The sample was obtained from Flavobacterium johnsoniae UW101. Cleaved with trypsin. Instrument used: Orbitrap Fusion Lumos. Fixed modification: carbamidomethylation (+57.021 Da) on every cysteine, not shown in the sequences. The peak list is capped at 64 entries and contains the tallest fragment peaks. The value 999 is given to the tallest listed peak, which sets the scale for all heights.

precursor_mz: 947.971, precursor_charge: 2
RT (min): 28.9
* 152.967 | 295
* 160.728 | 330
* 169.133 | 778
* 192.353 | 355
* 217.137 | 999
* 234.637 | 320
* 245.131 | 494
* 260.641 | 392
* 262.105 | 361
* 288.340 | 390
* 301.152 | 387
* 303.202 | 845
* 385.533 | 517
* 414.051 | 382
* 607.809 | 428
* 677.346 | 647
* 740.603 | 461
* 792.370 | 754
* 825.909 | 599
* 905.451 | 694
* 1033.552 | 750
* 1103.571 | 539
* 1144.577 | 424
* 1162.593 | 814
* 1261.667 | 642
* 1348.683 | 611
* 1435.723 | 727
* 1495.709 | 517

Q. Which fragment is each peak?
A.
- 217.14: a2
- 245.13: b2
- 303.20: y3
- 677.35: y7
- 792.37: y8
- 825.91: y16^2
- 905.45: y9
- 1033.55: y10
- 1103.57: b10
- 1144.58: y11-18
- 1162.59: y11
- 1261.67: y12
- 1348.68: y13
- 1435.72: y14

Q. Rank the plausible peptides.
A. IMTNSSVEKIDTTGN(deam)GVK
Confidence: 98%

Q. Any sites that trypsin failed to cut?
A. Yes, 1: after K9.